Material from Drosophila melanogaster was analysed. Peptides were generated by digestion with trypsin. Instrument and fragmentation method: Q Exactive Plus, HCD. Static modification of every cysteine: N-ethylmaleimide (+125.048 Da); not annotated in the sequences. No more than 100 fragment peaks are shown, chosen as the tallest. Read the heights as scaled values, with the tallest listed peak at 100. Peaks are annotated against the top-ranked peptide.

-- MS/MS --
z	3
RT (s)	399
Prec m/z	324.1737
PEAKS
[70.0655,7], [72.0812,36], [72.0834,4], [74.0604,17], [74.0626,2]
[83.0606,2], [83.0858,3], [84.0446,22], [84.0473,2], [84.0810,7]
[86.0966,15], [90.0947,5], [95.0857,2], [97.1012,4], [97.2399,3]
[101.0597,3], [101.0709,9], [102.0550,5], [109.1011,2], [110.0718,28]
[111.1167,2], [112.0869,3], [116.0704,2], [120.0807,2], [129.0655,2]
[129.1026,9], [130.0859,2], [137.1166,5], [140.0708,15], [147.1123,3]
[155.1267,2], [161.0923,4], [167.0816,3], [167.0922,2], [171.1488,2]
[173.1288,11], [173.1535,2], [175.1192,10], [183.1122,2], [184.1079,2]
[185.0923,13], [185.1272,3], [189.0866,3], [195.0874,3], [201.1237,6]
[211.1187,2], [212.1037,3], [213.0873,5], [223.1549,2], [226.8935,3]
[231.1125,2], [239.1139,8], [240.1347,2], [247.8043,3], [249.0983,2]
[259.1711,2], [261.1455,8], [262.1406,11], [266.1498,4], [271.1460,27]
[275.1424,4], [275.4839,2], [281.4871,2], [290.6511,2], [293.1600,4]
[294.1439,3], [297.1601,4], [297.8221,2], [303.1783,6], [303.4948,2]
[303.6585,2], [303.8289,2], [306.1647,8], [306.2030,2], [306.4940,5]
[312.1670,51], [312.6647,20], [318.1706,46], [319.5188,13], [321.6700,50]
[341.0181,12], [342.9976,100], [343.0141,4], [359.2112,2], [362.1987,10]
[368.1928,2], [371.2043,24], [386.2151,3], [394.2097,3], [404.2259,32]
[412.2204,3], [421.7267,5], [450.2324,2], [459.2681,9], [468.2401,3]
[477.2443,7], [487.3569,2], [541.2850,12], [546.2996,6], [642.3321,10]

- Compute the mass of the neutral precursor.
  969.499 Da, where the mass equals 3 times (m/z − 1.00728).

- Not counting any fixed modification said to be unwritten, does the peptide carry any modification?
  No modifications to list.

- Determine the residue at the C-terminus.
  Arginine [R].

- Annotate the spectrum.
  175.1192 y1 | 303.1783 y2 | 404.2259 y3 | 541.2850 y4 | 271.1460 y4++ | 642.3321 y5 | 321.6700 y5++ | 371.2043 y6++ | 247.8043 y6+++ | 421.7267 y7++ | 281.4871 y7+++ | 386.2151 y3-H2O | 262.1406 y4-H2O++ | 312.6647 y5-H2O++ | 362.1987 y6-H2O++ | 212.1037 b2-H2O | 213.0873 b2-NH3 | 412.2204 b4-H2O | 275.1424 b5-H2O++ | 101.0709 a1 | 318.1706 parent-H2O+++ | 173.1288 internal TV-CO | 183.1122 internal TV-H2O | 201.1237 internal TV | 211.1187 internal TH-CO | 239.1139 internal TH | 72.0812 Imm-V | 74.0604 Imm-T | 84.0446 Imm-Q-NH3 | 110.0718 Imm-H | 112.0869 Imm-R-NH3

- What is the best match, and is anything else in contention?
  QTVTHTQR
Confidence: confident, 99%